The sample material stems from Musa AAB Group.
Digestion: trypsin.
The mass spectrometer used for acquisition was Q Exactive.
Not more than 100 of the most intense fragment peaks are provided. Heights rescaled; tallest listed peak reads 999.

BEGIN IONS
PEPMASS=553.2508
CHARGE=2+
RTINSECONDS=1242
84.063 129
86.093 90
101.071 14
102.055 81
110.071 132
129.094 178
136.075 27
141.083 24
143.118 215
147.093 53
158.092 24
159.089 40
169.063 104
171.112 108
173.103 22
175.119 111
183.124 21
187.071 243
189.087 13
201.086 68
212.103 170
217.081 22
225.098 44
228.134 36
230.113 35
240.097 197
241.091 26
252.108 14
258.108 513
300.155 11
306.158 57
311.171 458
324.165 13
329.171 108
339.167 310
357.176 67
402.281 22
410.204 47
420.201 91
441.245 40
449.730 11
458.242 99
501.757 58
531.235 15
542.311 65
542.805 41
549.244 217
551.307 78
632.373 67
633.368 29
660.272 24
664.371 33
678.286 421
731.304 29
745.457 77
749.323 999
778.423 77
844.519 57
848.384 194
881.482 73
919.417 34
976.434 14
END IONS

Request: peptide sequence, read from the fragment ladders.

For precursor m/z 553.2508 and charge 2+: neutral mass 1104.487 Da.

y series, reading in from the C-terminus, initial value water plus a proton (19.018):
y1 175.119: +156.101 = R
y2 306.158: +131.039 = M
y3 420.201: +114.043 = N
y4 549.244: +129.043 = E
y5 678.286: +129.042 = E
y6 749.323: +71.037 = A
y7 848.384: +99.061 = V
Last y ion to whole peptide (MH+): 257.11 = tentatively A + W, or E + Q, order unknown

b series read N-terminus first; origin at a proton (1.007):
b? 187.071: +186.064 = tentatively W, or A + D, or E + G, order unknown
b? 258.108: +71.037 = A
b? 357.176: +99.068 = V

Partial sequence: (186.064 Da)AVAEENMR.

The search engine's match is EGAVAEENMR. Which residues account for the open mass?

Gap 186.064 -> EG (186.064)
Total: 1104.487 Da calculated, 1104.487 Da from the precursor.

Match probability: 99%
Marked peaks:
102.055,a1
143.118,int(AV-CO)
158.092,y1-NH3
169.063,b2-H2O
171.112,int(AV)
175.119,y1
187.071,b2
201.086,int(AE)
228.134,int(GAV)
230.113,a3
240.097,b3-H2O
258.108,b3
300.155,int(VAE)
306.158,y2
339.167,b4-H2O
357.176,b4
410.204,b5-H2O
420.201,y3
531.235,y4-H2O
549.244,y4
660.272,y5-H2O
678.286,y5
749.323,y6
848.384,y7